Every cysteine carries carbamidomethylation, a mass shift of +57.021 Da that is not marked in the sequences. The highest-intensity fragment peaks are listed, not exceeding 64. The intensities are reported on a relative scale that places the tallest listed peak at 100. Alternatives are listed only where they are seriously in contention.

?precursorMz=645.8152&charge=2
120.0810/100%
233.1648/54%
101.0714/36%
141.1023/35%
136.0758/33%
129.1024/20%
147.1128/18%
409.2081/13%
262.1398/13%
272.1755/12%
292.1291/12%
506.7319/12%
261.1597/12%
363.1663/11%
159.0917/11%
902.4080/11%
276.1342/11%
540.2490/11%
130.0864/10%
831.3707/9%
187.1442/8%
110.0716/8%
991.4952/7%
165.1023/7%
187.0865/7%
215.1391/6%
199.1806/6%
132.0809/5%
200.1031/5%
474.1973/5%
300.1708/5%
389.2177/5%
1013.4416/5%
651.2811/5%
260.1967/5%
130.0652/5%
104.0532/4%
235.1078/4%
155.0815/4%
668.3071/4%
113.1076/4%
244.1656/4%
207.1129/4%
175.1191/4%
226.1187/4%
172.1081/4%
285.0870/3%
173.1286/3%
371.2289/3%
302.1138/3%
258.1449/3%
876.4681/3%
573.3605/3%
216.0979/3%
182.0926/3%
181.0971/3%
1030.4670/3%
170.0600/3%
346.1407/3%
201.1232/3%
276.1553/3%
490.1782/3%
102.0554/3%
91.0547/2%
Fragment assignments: 147.1128 [y1 +K] | 262.1398 [y2 +D] | 409.2081 [y3 +F] | 540.2490 [y4 +M] | 668.3071 [y5 +Q] | 831.3707 [y6 +Y] | 902.4080 [y7 +A] | 1030.4670 [y8 +Q] | 261.1597 [b2 +LF] | 389.2177 [b3 +Q] | 129.1024 [y1-H2O] | 130.0864 [y1-NH3] | 651.2811 [y5-NH3] | 1013.4416 [y8-NH3] | 506.7319 [y8-H2O²⁺] | 233.1648 [a2] | 172.1081 [int(QA-CO)] | 200.1031 [int(QA)] | 207.1129 [int(AY-CO)] | 235.1078 [int(AY)] | 276.1342 [int(FQ)] | 292.1291 [int(YQ)] | 363.1663 [int(QAY)] | 101.0714 [imm(Q)] | 104.0532 [imm(M)] | 120.0810 [imm(F)] | 136.0758 [imm(Y)]
Call: LFQAYQMFDK
Probability correct: 99%
Mods: none
Calculated mass: 1289.6114 Da
Cleavages seen: 8 of 9
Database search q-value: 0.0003

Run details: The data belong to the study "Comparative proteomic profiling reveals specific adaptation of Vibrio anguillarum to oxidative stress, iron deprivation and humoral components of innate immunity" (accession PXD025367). Origin (species): Vibrio anguillarum. Digestion: trypsin. Instrument: Q Exactive (fragmentation by HCD).